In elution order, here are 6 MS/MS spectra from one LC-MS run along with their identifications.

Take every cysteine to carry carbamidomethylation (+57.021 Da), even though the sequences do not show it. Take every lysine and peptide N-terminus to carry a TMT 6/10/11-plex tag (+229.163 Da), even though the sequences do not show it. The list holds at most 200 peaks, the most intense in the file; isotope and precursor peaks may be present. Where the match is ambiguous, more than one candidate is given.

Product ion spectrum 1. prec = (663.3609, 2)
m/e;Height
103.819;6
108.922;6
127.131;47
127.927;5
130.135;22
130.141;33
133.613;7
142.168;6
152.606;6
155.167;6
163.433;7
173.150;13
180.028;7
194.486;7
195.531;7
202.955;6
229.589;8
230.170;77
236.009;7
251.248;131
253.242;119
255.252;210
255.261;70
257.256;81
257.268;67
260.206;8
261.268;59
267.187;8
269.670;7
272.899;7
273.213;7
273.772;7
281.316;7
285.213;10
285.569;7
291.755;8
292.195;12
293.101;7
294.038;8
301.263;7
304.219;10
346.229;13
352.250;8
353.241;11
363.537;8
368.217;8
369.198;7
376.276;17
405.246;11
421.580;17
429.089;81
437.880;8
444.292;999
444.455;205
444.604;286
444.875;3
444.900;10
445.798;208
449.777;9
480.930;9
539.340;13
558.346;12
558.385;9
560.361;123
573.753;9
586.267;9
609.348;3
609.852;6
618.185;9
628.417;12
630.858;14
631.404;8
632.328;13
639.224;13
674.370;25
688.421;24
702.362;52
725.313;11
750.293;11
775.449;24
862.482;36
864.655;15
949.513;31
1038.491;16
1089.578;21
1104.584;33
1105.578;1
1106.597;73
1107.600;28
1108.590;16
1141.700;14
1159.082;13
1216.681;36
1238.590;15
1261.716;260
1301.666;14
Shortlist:
1) M(+15.99)SSSGAPSK [strong]
PTMs: oxidation on M1; Calculated mass: 1324.7062 Da; Protein match: Nucleolin (A0A3Q2CX89); Taxon: Cyprinodon variegatus; Stretches of unproven order: P7-S8
Matched peaks:
  127.131 reporter
  130.135 reporter
  130.141 reporter
  230.170 whole tag
  376.276 y1
  560.361 y3
  631.404 y4
  688.421 y5
  702.362 b6-CH4SO
  775.449 y6
  862.482 y7
  949.513 y8

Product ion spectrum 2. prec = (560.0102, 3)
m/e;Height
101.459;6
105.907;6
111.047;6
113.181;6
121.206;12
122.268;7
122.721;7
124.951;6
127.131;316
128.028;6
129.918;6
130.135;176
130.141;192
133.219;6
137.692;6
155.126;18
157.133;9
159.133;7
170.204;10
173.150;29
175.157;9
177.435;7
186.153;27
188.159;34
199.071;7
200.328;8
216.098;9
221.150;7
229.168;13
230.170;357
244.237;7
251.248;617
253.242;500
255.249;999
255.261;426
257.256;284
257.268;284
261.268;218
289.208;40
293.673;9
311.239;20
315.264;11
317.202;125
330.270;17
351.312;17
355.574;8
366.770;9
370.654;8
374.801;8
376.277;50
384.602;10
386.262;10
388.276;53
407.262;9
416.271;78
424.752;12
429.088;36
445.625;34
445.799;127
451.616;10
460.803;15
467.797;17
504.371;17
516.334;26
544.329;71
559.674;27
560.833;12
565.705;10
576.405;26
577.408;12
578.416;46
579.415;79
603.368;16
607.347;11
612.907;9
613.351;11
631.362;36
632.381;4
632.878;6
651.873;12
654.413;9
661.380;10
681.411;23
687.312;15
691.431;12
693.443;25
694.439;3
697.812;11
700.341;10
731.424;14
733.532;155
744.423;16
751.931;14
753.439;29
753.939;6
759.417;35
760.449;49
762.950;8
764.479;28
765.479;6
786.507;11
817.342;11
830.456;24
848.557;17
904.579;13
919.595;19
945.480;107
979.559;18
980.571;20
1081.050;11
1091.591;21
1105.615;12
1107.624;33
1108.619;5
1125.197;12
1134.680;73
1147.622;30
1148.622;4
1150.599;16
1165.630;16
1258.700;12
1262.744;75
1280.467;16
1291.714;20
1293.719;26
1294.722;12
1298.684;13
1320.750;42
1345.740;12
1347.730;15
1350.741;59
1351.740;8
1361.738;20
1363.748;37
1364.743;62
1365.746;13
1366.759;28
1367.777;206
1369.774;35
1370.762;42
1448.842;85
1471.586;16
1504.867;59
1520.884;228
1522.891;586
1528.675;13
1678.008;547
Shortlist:
1) SVQSQADKK [strong]
PTMs: only the fixed ones; Calculated mass: 1677.0030 Da; Protein match: F-actin-capping protein subunit beta (A0A3Q2DKA6); Taxon: Cyprinodon variegatus; Stretches of unproven order: none
Matched peaks:
  127.131 reporter
  130.135 reporter
  130.141 reporter
  230.170 whole tag
  289.208 a1
  317.202 b1
  376.277 y1
  388.276 a2
  416.271 b2
  516.334 a3
  544.329 b3
  603.368 a4
  613.351 b4-H2O
  631.362 b4
  651.873 b8 2+
  681.411 y8 2+
  731.424 a5
  733.532 y2
  759.417 b5
  830.456 b6
  848.557 y3
  919.595 y4
  945.480 b7
  1134.680 y6
  1262.744 y7
  1678.008 precursor

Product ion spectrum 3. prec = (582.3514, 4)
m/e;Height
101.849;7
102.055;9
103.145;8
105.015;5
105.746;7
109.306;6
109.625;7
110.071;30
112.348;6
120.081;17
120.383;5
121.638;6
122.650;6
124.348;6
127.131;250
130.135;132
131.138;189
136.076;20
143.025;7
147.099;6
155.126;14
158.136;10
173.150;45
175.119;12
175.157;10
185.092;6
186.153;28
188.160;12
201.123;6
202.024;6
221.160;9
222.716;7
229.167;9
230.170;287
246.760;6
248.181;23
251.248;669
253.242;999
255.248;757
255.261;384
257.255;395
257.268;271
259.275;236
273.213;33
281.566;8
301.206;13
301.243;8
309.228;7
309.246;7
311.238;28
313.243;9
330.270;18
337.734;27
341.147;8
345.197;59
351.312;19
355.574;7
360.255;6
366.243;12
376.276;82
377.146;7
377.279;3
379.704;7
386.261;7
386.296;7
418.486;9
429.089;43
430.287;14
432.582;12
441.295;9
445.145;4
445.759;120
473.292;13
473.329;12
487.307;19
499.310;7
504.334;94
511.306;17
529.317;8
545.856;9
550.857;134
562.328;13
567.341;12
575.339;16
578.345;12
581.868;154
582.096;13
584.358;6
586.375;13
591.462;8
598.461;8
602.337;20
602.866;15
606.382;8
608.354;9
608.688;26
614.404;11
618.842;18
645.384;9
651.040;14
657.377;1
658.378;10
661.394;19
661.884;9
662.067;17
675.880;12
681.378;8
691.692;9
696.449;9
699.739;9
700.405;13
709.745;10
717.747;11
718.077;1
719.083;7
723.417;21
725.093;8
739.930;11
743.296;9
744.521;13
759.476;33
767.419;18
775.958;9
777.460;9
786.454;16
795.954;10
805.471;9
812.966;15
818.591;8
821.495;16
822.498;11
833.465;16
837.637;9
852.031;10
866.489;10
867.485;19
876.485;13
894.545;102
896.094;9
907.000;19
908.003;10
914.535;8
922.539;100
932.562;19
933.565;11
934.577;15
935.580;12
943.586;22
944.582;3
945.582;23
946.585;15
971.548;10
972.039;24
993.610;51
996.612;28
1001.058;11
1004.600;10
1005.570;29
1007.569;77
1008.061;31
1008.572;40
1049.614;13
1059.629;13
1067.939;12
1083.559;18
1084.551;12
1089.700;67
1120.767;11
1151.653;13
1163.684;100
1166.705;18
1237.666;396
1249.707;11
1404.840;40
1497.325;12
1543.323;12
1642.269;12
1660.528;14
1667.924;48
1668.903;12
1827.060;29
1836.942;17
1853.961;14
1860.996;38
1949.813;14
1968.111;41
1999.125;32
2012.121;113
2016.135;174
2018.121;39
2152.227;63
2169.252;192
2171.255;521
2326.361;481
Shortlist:
1) DKGYVTDIKDQK [strong]
PTMs: only the fixed ones; Calculated mass: 2325.3715 Da; Stretches of unproven order: K9-D10
Matched peaks:
  127.131 reporter
  130.135 reporter
  131.138 reporter
  136.076 immonium Y
  230.170 whole tag
  345.197 b1
  376.276 y1
  377.279 y1 isotope
  487.307 y2-NH3
  504.334 y2
  511.306 b5 2+
  602.337 y3-NH3
  602.866 y6 2+
  608.354 b10 3+
  651.040 b11 3+
  661.394 y11 3+
  675.880 b8 2+
  759.476 b3
  812.966 y10 2+
  894.545 a4
  922.539 b4
  1089.700 y5
  1163.684 precursor 2+
  1237.666 b7
  1404.840 y8
  2326.361 precursor

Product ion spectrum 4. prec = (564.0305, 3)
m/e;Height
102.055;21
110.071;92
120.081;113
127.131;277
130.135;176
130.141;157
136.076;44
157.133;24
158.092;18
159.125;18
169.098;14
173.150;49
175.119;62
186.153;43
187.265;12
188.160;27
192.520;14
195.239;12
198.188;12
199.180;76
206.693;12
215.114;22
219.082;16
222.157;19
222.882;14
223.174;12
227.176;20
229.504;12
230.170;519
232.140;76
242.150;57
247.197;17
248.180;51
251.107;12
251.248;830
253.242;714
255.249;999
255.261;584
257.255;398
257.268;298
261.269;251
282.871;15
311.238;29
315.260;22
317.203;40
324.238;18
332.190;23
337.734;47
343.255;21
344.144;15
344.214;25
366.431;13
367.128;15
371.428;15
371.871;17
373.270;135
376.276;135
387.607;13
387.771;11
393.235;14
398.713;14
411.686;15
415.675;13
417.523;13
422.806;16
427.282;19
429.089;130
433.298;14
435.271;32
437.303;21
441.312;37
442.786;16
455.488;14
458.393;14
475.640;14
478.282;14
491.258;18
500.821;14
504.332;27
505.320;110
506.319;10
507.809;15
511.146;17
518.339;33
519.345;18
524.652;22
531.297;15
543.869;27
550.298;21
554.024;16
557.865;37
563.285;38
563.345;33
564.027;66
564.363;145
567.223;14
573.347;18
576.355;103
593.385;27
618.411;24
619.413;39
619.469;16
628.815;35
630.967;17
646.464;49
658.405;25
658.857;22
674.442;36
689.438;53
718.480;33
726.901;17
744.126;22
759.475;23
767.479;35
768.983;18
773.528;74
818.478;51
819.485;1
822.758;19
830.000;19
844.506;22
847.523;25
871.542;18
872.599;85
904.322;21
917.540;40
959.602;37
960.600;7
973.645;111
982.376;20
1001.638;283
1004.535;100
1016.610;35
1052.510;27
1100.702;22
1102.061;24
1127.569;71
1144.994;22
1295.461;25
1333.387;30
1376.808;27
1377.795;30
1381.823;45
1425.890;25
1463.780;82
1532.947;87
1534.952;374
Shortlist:
1) SKVVELAEK [strong]
PTMs: only the fixed ones; Calculated mass: 1689.0645 Da; Protein match: Aminomethyltransferase (A0A3Q2CTK3); Taxon: Cyprinodon variegatus; Stretches of unproven order: none
Matched peaks:
  102.055 immonium E
  127.131 reporter
  130.135 reporter
  130.141 reporter
  230.170 whole tag
  317.203 b1
  337.734 b2 2+
  376.276 y1
  505.320 y2
  506.319 y2 isotope
  557.865 b6 2+
  564.027 precursor 3+
  576.355 y3
  593.385 b7 2+
  646.464 a2
  689.438 y4
  773.528 b3
  818.478 y5
  819.485 y5 isotope
  872.599 b4
  917.540 y6
  973.645 a5
  1001.638 b5
  1016.610 y7

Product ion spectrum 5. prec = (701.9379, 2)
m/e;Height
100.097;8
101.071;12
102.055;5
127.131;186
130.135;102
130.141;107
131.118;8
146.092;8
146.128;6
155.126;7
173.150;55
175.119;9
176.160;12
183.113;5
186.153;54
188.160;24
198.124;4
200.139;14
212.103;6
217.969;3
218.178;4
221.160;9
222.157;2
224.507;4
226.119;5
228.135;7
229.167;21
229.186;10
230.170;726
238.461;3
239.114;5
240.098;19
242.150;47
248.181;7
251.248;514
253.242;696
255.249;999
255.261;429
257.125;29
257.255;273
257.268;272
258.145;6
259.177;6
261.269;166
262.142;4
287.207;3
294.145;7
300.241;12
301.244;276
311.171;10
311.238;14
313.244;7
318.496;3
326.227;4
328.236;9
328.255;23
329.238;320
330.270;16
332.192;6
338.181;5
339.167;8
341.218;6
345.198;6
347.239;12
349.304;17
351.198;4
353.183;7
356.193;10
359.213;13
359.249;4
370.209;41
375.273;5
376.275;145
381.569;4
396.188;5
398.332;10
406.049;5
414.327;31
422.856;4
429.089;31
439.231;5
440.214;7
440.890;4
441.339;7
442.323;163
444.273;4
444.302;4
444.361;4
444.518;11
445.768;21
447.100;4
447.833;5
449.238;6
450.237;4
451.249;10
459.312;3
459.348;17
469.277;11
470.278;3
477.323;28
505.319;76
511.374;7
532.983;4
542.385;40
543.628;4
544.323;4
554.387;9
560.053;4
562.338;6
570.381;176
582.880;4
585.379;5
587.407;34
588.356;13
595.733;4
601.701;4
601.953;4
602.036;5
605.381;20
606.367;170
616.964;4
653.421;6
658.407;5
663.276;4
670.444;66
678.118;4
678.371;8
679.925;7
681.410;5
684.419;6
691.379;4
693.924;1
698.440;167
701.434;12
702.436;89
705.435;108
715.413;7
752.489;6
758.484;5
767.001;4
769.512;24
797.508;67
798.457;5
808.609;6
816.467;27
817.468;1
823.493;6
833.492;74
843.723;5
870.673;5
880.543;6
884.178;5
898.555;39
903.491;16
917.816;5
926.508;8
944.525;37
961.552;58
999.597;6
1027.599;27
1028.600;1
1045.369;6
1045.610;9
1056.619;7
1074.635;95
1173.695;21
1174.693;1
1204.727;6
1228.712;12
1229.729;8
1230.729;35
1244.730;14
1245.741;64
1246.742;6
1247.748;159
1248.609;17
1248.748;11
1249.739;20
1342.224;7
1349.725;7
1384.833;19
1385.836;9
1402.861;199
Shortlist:
1) VLQQVTEK [very strong]
PTMs: only the fixed ones; Calculated mass: 1401.8597 Da; Protein match: Hydroxysteroid (11-beta) dehydrogenase 1-like a (A0A3Q2EB19); Taxon: Cyprinodon variegatus; Stretches of unproven order: none
Matched peaks:
  101.071 immonium Q
  102.055 immonium E
  127.131 reporter
  130.135 reporter
  130.141 reporter
  230.170 whole tag
  301.244 a1
  329.238 b1
  356.193 internal QQV
  359.249 y1-NH3
  370.209 internal LQQ
  376.275 y1
  414.327 a2
  442.323 b2
  469.277 internal LQQV
  470.278 internal LQQV isotope
  505.319 y2
  542.385 a3
  570.381 b3
  588.356 y3-H2O
  606.367 y3
  670.444 a4
  681.410 b4-NH3
  698.440 b4
  705.435 y4
  769.512 a5
  797.508 b5
  816.467 y5-NH3
  817.468 y5-NH3 isotope
  833.492 y5
  880.543 b6-H2O
  898.555 b6
  944.525 y6-NH3
  961.552 y6
  999.597 a7
  1027.599 b7
  1028.600 b7 isotope
  1056.619 y7-H2O
  1074.635 y7
  1402.861 precursor

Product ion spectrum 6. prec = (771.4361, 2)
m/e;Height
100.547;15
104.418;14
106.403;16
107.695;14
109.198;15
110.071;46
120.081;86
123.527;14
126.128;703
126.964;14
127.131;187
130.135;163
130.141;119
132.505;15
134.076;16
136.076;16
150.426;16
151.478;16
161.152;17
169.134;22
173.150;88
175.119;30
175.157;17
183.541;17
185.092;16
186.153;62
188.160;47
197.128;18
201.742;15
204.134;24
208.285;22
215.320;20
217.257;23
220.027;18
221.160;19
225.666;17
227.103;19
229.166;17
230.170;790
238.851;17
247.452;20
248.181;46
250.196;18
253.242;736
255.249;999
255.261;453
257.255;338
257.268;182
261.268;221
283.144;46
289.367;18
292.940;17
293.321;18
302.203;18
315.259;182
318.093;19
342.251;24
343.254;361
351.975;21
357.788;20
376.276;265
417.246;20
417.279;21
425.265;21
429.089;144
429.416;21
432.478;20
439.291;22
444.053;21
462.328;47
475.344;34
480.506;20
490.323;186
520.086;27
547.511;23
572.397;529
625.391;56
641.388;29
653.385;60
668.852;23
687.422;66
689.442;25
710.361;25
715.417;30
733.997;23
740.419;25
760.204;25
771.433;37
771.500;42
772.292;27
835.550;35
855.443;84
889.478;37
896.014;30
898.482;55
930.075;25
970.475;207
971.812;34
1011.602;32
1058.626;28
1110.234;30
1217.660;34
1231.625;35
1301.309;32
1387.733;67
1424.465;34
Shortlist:
1) LFYSDDPVK [very strong]
PTMs: only the fixed ones; Calculated mass: 1540.8543 Da; Protein match: 5-phosphohydroxy-L-lysine phospho-lyase (A0A3Q2DCD9); Taxon: Cyprinodon variegatus; Stretches of unproven order: none
Matched peaks:
  120.081 immonium F
  126.128 reporter
  127.131 reporter
  130.135 reporter
  130.141 reporter
  136.076 immonium Y
  230.170 whole tag
  315.259 a1
  318.093 internal SDD
  343.254 b1
  376.276 y1
  462.328 a2
  475.344 y2
  490.323 b2
  572.397 y3
  625.391 a3
  653.385 b3
  687.422 y4
  740.419 b4
  771.433 precursor 2+
  855.443 b5
  889.478 y6
  970.475 b6

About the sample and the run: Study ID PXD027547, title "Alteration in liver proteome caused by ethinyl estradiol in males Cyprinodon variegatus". The biological material was derived from Cyprinodon variegatus. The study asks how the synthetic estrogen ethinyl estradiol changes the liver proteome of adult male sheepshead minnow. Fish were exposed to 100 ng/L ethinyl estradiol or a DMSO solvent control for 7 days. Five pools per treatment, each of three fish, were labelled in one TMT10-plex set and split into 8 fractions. Experimental condition: run type: fraction series; material: liver; sex: male; TMT mix: 5 ethinyl estradiol 100 ng/L pools and 5 solvent control (DMSO) pools; time: 7 days exposure. Enzyme: trypsin. Source instrument: LTQ Orbitrap Elite.